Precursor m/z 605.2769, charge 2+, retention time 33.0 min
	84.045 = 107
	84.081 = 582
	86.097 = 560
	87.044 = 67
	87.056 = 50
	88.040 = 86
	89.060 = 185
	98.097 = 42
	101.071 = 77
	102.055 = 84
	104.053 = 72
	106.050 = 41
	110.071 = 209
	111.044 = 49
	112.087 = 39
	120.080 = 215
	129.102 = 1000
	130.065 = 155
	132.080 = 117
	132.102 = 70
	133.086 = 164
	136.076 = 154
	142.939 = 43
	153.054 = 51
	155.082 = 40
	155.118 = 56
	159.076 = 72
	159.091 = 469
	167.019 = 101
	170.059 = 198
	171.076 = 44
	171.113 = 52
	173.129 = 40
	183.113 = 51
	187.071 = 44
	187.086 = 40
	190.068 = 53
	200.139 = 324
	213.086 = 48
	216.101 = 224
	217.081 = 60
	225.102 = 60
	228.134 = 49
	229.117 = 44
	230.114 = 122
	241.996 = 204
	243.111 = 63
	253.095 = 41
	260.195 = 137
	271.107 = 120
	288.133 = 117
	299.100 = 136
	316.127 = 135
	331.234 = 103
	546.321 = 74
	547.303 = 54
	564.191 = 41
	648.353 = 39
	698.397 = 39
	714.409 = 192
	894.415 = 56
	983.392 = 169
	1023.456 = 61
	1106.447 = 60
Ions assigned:
132.102 y1 +L
260.195 y2 +K
331.234 y3 +A
547.303 y5 +SE
648.353 y6 +T
894.415 y8 +MD
1023.456 y9 +E
316.127 b2 +WE
288.133 a2
84.045 imm(E-H2O)
84.081 imm(K-NH3)
86.097 imm(L/I)
88.040 imm(D)
102.055 imm(E)
104.053 imm(M)
159.091 imm(W)
Top hit: WEMDTSEAKL, very high, 99%
PTMs: none | Chemical formula: C52H80N12O19S | Calculated monoisotopic mass: 1208.5383 Da | Mass error: +0.7 ppm | Share of listed intensity explained: 33% | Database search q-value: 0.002 | Taxon: Homo sapiens | Neutral mass: 1208.539 Da

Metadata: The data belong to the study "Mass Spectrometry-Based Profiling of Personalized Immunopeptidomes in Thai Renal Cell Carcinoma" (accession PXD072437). The material is from Homo sapiens. The sample: material: kidney tumour tissue; clinical group: renal cell carcinoma; extract: HLA class I immunopeptides (W6/32 immunoprecipitation); fraction: 3. No digest: the peptides were measured without adding a protease. Acquisition instrument: Q Exactive HF.